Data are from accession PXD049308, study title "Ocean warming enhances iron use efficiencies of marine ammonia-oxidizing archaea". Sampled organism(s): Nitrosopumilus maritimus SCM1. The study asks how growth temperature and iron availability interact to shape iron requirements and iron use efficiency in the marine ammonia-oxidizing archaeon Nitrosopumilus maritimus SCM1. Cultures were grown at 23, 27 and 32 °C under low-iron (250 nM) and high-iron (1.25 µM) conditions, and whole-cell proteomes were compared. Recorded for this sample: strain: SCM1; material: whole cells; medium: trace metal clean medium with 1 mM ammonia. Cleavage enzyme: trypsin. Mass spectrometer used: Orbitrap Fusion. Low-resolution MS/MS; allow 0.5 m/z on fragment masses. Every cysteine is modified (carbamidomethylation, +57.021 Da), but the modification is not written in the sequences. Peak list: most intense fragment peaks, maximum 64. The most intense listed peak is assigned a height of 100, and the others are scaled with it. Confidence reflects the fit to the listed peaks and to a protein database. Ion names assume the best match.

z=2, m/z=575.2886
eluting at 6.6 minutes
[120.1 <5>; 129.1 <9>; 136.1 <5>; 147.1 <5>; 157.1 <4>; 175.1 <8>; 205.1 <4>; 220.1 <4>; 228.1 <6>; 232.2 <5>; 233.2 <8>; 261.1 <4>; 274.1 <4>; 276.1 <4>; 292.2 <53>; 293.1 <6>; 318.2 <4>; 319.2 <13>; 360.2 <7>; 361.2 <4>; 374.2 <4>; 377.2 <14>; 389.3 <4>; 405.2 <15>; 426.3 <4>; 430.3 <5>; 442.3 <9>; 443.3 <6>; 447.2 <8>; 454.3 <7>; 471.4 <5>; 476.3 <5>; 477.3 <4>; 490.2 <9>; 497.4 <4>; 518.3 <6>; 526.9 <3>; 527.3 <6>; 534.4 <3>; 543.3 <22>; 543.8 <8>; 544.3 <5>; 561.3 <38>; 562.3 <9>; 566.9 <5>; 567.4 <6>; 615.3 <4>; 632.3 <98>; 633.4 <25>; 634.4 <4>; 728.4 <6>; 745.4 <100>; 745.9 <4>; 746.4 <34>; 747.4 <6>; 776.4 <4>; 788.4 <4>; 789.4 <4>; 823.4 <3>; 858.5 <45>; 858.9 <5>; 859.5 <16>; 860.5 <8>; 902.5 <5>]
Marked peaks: 175.1 (y1+), 232.2 (y2+), 319.2 (y3+), 447.2 (y4+), 561.3 (y5+), 632.3 (y6+), 745.4 (y7+), 858.5 (y8+), 292.2 (b3+), 405.2 (b4+), 518.3 (b5+), 543.3 (y5-H2O+), 615.3 (y6-NH3+), 728.4 (y7-NH3+), 274.1 (b3-H2O+), 377.2 (a4+), 490.2 (a5+), 562.3 (y5+ 13C), 633.4 (y6+ 13C)
Possible peptides: {"SGM[Oxidation]ILANQSGR": "99%"}
Bonds covered: 8 of 10
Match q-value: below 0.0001
Protein's organism: Nitrosopumilus maritimus
Stretches of unproven order: S1-M3